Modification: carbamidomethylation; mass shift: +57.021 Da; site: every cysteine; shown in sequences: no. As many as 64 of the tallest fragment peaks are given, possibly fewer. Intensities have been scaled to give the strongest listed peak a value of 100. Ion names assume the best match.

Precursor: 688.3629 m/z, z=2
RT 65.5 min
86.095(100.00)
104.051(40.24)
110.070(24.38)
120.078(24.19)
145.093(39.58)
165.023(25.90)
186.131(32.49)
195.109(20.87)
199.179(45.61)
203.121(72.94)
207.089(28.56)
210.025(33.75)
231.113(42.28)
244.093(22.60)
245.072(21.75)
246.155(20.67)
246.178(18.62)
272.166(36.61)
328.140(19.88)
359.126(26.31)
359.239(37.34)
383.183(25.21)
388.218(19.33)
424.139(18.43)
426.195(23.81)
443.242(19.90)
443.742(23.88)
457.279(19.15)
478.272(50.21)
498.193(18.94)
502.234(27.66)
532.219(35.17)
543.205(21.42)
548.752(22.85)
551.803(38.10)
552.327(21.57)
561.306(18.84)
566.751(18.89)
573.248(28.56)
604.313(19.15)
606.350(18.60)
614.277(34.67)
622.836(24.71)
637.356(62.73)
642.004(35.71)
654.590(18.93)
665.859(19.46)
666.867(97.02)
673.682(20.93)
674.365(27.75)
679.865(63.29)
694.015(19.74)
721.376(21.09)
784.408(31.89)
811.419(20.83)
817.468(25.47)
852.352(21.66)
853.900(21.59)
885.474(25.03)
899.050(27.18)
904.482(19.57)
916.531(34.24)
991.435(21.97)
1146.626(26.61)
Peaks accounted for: {"y2": 272.166, "y5": 637.356, "y6": 784.408, "y7": 885.474, "y7^2": 443.242, "y10^2": 622.836, "b2": 231.113, "b6-H2O": 721.376, "a2": 203.121, "prec-NH3^2": 679.865, "Imm-L/I": 86.095, "Imm-M": 104.051, "Imm-H": 110.070, "Imm-F": 120.078}
Rank 1: MVFLTFHGK(+43.01)PR
Certainty: 0.25
Observed mass: 1374.711 Da

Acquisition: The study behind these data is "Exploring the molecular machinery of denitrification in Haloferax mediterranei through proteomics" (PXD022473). The sample was taken from Haloferax mediterranei ATCC 33500. Sample conditions: strain: R-4 (ATCC 33500); material: membrane fraction (detergent micelles); genotype: wild type; treatment: anaerobic with 50 mM nitrate (denitrifying); time: 6 days anaerobic incubation; medium: 20% salt water with 0.5% yeast extract; extract: Triton X-100 solubilised membrane proteins; method: reversed-phase peptide LC, positive ESI QTOF, Auto MS/MS. The proteins underwent trypsin digestion. Fragmentation | CID.